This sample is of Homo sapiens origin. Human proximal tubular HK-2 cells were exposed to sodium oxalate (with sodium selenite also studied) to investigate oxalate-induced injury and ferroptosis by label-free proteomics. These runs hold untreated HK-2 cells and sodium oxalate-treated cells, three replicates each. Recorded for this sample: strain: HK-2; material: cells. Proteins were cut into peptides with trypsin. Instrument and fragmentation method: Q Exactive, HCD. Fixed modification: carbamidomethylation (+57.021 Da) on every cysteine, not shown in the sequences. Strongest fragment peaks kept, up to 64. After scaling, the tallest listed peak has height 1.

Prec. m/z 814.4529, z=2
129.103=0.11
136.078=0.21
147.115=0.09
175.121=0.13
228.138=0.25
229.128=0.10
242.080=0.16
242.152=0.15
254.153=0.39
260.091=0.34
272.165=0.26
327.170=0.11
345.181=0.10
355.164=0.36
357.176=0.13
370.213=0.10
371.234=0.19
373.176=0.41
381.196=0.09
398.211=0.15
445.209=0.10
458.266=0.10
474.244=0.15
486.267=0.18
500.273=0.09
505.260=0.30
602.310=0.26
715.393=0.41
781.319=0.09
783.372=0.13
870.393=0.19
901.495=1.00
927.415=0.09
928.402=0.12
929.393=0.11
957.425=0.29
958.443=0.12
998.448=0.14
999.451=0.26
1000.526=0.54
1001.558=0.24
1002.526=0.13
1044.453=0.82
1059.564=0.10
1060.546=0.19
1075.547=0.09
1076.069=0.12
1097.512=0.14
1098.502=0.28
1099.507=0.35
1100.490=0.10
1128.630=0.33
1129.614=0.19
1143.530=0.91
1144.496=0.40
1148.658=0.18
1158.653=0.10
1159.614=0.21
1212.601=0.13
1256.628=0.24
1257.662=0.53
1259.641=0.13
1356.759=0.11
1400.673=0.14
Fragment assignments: 175.12 (y1) | 254.15 (b3-H2O) | 272.17 (b3) | 371.23 (b4) | 474.24 (y4) | 500.27 (b5) | 602.31 (y5) | 715.39 (y6) | 901.50 (y8) | 1128.63 (y10) | 1257.66 (y11) | 1356.76 (y12)
Proposed sequence: ASIVEQVSVLQNQGR
Confidence in the match: very strong
Formula: C68H118N22O24
Calculated mass: 1626.8689 Da
Mass error: +13.7 ppm
Share of listed intensity explained: 26%
Bond coverage: 8 of 14
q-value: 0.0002
From protein: Delta-1-pyrroline-5-carboxylate synthase (ALDH18A1, P54886)
Cleavage: one end was not made by the enzyme